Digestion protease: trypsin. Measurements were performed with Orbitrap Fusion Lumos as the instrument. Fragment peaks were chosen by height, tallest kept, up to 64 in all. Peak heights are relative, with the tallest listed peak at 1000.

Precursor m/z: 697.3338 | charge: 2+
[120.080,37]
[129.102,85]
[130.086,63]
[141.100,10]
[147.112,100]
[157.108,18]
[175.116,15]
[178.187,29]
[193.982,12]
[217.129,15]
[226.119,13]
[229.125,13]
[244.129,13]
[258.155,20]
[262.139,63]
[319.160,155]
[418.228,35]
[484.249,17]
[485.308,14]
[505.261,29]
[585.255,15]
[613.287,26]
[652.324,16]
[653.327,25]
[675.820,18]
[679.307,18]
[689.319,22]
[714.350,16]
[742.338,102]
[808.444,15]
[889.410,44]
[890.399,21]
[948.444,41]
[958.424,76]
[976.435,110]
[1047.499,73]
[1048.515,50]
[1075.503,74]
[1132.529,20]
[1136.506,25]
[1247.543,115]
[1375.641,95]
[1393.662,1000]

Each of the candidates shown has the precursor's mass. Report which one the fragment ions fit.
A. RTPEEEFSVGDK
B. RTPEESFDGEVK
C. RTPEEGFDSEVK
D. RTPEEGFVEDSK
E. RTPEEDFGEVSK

A - RTPEEEFSVGDK.

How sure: confident
Marked peaks: [(147.112, "y1+"), (262.139, "y2+"), (319.160, "y3+"), (418.228, "y4+"), (505.261, "y5+"), (652.324, "y6+"), (1136.506, "y10+"), (258.155, "b2+"), (484.249, "b4+"), (613.287, "b5+"), (742.338, "b6+"), (889.410, "b7+"), (976.435, "b8+"), (1075.503, "b9+"), (1132.529, "b10+"), (1247.543, "b11+"), (129.102, "y1-H2O+"), (130.086, "y1-NH3+"), (244.129, "y2-H2O+"), (958.424, "b8-H2O+"), (948.444, "a8+"), (1393.662, "precursor+"), (120.080, "immonium F")]